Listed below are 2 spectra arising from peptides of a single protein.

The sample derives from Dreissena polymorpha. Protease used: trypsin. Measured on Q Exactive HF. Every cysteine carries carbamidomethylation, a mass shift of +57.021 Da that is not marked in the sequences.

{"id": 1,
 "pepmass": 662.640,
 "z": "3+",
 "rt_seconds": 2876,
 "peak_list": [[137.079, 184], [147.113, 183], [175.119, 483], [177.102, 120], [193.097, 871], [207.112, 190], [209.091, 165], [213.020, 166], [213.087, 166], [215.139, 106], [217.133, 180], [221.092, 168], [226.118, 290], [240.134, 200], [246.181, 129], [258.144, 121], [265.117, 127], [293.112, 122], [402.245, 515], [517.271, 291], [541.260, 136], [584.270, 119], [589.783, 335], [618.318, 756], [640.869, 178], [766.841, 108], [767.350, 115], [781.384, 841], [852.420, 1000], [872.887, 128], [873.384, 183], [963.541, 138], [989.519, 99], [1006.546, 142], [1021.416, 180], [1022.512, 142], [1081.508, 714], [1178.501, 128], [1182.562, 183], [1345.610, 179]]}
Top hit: GYYEKYCGIAYTDQVR
Probability correct: 0.99
Peak labels: y1 (175.119), a2 (193.097), b2 (221.092), internal-EK-H2O (240.134), internal-EK (258.144), internal-YT (265.117), internal-YE (293.112), y3 (402.245), y4 (517.271), internal-YYEK (584.270), y5 (618.318), y6 (781.384), y7 (852.420), b8 (1021.416), y9 (1022.512), y10 (1182.562), y11 (1345.610)

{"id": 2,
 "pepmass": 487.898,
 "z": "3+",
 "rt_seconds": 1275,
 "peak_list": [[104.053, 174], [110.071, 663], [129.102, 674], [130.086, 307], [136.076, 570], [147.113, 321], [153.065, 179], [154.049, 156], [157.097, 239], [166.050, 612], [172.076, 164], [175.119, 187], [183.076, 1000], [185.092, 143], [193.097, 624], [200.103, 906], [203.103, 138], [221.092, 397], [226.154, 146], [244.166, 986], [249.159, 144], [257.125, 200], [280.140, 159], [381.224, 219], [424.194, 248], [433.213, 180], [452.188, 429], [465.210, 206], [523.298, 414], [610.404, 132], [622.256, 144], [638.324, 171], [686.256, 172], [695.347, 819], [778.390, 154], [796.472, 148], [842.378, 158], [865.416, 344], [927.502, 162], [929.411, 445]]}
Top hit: AQGYISM[Oxidation]GDAAHPK
Probability correct: 0.99
Peak labels: immonium M (104.053), immonium H (110.071), y1-H2O (129.102), y1-NH3 (130.086), immonium Y (136.076), y1 (147.113), b2-NH3 (183.076), internal-GY-CO (193.097), b2 (200.103), internal-GY (221.092), y2-H2O (226.154), y2 (244.166), b3 (257.125), internal-AAH (280.140), y3 (381.224), y9-CH4SO 2+ (433.213), y9 2+ (465.210), y5 (523.298), y6 (638.324), y7 (695.347), y8 (842.378), y9-CH4SO (865.416), y9 (929.411)

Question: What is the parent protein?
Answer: Uncharacterized protein (DPMN_121836, A0A9D4GNJ1).

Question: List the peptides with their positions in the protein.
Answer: GYYEKYCGIAYTDQVR (158-173), AQGYISMGDAAHPK (177-190).

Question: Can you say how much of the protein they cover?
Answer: 7%, that is 30 of 442 residues.